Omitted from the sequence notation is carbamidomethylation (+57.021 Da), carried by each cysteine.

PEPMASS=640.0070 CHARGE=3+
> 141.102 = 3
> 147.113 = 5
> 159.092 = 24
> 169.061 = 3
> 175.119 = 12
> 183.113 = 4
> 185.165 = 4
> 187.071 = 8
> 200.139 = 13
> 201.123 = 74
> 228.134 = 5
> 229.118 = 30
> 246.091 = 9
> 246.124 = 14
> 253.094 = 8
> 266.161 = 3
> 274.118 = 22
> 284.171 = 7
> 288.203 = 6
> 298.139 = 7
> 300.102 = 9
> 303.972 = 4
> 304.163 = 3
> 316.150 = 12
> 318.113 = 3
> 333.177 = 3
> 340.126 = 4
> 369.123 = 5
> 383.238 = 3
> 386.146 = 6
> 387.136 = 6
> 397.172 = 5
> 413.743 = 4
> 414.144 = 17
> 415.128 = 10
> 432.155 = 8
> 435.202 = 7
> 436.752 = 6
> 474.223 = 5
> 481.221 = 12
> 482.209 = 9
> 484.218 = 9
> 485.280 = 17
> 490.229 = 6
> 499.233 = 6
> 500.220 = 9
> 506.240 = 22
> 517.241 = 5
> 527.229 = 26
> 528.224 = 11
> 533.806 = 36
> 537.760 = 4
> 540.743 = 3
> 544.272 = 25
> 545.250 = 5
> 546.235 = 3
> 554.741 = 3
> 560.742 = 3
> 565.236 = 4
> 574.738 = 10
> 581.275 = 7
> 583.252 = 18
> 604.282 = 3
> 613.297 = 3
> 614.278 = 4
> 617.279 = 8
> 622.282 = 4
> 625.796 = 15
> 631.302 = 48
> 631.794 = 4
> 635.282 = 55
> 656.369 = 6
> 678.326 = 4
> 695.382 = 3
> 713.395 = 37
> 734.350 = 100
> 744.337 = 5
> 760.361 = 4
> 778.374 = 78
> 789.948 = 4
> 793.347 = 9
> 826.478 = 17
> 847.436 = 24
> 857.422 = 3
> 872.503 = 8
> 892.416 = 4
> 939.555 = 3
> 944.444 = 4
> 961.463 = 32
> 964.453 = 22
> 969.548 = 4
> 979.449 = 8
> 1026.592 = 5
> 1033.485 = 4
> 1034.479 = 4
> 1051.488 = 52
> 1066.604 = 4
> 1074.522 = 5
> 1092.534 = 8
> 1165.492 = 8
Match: DHSPQLDVSLLGSSVVHK
P(correct): 0.99
Formula: C83H136N24O28; Intensity explained: 16%; Bond coverage: 13 of 17; Organism: Bos taurus; Precursor neutral mass: 1916.999 Da
Fragment matches: {"y1 +K": 147.113, "y2 +H": 284.171, "y3 +V": 383.238, "y6 +SSV": 656.369, "y7 +G": 713.395, "y8 +L": 826.478, "y8(2+)": 413.743, "y9 +L": 939.555, "y10 +S": 1026.592, "y15(2+)": 789.948, "b2 +DH": 253.094, "b3 +S": 340.126, "b5 +PQ": 565.236, "b6 +L": 678.326, "b7 +D": 793.347, "b7(2+)": 397.172, "b8 +V": 892.416, "b9 +S": 979.449, "b9(2+)": 490.229, "b10 +L": 1092.534, "y2-H2O": 266.161, "y7-H2O": 695.382, "b5-H2O(2+)": 274.118, "b9-H2O(2+)": 481.221, "b10-H2O": 1074.522, "b10-H2O(2+)": 537.760}
Probable co-eluting peptide: EGMNIVEAMER, 2+, precursor 639.79. Ions: y1 175.119, b2 187.071, y2 304.163, b3 318.113, b4 432.155, y3 435.202, y4 506.240, y5 635.282, y6 734.350, y7 847.436

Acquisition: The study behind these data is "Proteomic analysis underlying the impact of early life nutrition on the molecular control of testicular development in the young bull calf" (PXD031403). Origin (species): Bos taurus. Holstein bull calves were fed a high or moderate plane of nutrition for the first 12 weeks of life. Testes parenchyma proteomes were compared to see how early life nutrition affects testicular development. Conditions of this sample: material: testes parenchyma. Protease for the digest: trypsin. Data were collected with HCD fragmentation on Q Exactive.